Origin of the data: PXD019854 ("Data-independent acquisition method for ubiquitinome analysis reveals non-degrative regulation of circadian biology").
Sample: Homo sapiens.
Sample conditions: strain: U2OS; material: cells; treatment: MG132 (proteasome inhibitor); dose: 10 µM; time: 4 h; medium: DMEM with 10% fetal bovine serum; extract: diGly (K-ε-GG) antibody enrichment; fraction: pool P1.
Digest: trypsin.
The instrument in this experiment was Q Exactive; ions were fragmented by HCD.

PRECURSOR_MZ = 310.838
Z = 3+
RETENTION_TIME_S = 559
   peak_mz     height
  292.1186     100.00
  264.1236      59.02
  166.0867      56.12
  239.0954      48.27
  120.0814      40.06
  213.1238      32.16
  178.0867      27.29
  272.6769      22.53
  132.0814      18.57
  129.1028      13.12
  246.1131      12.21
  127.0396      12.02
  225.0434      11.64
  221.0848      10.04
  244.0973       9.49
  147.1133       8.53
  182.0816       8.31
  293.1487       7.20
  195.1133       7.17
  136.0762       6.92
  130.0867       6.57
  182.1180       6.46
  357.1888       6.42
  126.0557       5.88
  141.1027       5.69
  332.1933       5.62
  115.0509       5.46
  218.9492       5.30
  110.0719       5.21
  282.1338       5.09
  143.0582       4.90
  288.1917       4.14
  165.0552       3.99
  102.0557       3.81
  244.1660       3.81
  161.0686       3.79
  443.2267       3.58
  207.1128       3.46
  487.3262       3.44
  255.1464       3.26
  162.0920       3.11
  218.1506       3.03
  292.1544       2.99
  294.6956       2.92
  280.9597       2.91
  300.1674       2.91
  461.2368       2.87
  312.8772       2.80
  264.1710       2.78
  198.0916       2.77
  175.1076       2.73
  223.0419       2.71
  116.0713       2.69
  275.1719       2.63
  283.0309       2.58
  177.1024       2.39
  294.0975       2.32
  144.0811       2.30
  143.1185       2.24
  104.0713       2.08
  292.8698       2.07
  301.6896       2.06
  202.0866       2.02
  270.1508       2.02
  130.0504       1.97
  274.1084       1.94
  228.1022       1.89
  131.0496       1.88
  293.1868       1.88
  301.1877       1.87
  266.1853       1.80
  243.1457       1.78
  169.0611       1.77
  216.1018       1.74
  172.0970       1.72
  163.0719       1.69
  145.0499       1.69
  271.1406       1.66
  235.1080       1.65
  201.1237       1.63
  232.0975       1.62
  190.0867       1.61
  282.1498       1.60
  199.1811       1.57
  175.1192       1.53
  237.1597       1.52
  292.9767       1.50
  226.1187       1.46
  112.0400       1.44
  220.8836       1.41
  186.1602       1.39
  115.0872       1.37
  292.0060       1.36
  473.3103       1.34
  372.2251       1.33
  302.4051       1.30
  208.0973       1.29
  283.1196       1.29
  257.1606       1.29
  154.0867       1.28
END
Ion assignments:
147.1133,y1
218.1506,y2
275.1719,y3
332.1933,y4
461.2368,y5
300.1674,b2
357.1888,b3
129.1028,y1-H2O
130.0867,y1-NH3
201.1237,y2-NH3
257.1606,y3-H2O
443.2267,y5-H2O
102.0557,imm. E
Best candidate: K(gg)GGIEGGAK, highly likely, 90%
Calculated mass: 929.4930 Da
Backbone bonds with an ion: 7 of 8
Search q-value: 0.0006
From protein: UPF0415 protein C7orf25 (C7orf25, Q9BPX7)
Position in protein: 29-37